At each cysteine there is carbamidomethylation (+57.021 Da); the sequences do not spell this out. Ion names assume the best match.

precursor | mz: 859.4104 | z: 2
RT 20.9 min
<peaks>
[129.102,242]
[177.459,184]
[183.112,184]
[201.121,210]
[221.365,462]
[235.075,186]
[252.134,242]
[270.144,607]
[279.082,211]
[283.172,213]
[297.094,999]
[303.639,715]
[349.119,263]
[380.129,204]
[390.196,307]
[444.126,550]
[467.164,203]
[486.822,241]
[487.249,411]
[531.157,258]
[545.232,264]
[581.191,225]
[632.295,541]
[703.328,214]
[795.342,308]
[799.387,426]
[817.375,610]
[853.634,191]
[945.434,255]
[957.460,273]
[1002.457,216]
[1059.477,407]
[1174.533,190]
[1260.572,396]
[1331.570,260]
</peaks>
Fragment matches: 129.10 is y1-H2O | 183.11 is b2-H2O | 201.12 is b2 | 270.14 is b3-H2O | 390.20 is y4 | 632.30 is y8 | 703.33 is y9 | 817.38 is y11 | 945.43 is y13 | 1002.46 is y14 | 1059.48 is y15 | 1331.57 is y18
Sequences that fit:
#1 LSSVASNGGGAGGAGGGAAGDK	fairly high, 90%
Mods: none
Elemental formula: C67H112N24O29
Theoretical neutral mass: 1716.8027 Da
Matched intensity: 35%
Cleavages seen: 9 of 21
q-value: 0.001
Source protein: Zinc finger protein 503 (ZNF503, Q96F45)
Protein's organism: Homo sapiens
Observed mass: 1716.806 Da

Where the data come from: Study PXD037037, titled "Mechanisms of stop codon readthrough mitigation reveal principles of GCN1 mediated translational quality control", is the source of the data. Species in the dataset: Caenorhabditis elegans and Homo sapiens. Cleaved with trypsin. The fragmentation method was HCD, and the measurements were made on Q Exactive HF.